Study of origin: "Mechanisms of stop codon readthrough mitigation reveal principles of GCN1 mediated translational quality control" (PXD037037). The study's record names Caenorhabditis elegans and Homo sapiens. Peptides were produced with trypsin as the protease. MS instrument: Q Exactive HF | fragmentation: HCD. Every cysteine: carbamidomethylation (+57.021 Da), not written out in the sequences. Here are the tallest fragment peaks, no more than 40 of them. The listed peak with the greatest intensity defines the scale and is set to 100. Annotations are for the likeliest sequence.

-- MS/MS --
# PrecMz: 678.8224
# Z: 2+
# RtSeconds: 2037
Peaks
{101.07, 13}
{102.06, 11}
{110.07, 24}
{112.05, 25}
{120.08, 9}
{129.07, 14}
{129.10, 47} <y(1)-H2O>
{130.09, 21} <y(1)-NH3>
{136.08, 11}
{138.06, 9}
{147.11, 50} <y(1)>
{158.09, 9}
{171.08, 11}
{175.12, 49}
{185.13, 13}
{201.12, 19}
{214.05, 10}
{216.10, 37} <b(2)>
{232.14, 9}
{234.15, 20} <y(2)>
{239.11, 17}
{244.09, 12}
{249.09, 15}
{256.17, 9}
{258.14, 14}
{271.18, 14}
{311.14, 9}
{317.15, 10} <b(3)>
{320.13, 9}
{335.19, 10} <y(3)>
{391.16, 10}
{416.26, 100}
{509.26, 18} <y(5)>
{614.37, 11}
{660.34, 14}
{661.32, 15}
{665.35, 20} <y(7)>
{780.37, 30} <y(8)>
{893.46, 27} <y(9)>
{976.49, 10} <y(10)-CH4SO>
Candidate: TNTM(ox)IDGVSSTSK
Confidence: 99%
Modified residues: oxidation on M4; Molecular formula: C53H93N15O24S; Calculated monoisotopic mass: 1355.6239 Da; Error: +4.7 ppm; Share of listed intensity explained: 38%; Bonds covered: 9 of 12; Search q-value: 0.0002; Source protein: Na(+)/H(+) exchanger protein 2 (nhx-2, Q8T5S1); Measured neutral mass: 1355.630 Da; Residues whose order the peaks leave open: T1-N2, G7-V8